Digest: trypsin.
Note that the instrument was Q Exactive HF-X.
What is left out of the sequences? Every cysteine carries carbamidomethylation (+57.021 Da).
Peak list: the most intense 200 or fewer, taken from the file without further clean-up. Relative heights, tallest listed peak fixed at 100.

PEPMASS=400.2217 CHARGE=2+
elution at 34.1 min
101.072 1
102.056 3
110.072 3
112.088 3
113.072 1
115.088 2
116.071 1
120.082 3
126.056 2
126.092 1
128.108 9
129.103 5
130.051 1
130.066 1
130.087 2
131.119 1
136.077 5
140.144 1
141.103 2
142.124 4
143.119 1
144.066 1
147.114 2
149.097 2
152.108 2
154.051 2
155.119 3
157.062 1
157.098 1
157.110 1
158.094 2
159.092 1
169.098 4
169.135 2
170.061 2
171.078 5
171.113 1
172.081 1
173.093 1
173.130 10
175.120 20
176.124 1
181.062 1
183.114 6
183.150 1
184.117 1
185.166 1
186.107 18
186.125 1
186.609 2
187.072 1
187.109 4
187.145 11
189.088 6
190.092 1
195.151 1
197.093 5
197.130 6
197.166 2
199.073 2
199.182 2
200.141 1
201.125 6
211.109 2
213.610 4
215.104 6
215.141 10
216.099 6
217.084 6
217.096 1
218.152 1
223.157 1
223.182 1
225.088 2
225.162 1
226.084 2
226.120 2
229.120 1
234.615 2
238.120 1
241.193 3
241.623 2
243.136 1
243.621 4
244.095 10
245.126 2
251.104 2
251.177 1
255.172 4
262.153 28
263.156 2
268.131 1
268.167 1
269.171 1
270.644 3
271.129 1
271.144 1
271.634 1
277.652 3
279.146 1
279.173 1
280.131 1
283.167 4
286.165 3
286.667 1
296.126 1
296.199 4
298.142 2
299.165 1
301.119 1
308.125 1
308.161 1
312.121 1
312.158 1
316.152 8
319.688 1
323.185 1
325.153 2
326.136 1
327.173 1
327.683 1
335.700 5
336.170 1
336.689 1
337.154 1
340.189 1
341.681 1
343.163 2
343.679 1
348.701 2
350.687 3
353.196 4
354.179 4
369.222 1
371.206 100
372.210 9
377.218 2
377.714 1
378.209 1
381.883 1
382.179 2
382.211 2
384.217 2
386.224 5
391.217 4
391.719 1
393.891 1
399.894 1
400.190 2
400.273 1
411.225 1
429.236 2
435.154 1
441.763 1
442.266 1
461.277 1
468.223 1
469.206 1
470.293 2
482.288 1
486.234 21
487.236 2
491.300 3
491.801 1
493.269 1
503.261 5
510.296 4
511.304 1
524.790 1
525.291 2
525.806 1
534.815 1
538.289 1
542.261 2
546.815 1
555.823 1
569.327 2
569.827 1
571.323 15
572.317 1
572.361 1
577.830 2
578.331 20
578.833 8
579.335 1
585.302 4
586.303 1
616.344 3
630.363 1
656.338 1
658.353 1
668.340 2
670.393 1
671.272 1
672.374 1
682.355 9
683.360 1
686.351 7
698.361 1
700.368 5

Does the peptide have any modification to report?
No reportable modification.

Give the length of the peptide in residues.
Number of residues: 7.

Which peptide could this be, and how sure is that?
EVSLSHK
Estimated probability: 90%

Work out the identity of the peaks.
102.056 a1; 110.072 imm H; 129.103 y1-H2O; 130.087 y1-NH3; 147.114 y1; 201.125 a2; 211.109 b2-H2O; 229.120 b2; 277.652 y5-NH3²⁺; 286.165 y5²⁺; 286.667 y5²⁺ isotope; 298.142 b3-H2O; 316.152 b3; 335.700 y6²⁺; 353.196 y3-H2O; 354.179 y3-NH3; 371.206 y3; 372.210 y3 isotope; 391.217 precursor-H2O²⁺; 391.719 precursor-H2O²⁺ isotope; 411.225 b4-H2O; 429.236 b4; 571.323 y5; 670.393 y6

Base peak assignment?
The peak at m/z 371.206 belongs to y3, i.e. the last 3 residues (SHK), charge 1+.

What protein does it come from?
Serpin I2 (SERPINI2, O75830, Homo sapiens), residues 36 to 42.

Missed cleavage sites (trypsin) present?
Count: 0.

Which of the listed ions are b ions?
b2, b3 and b4.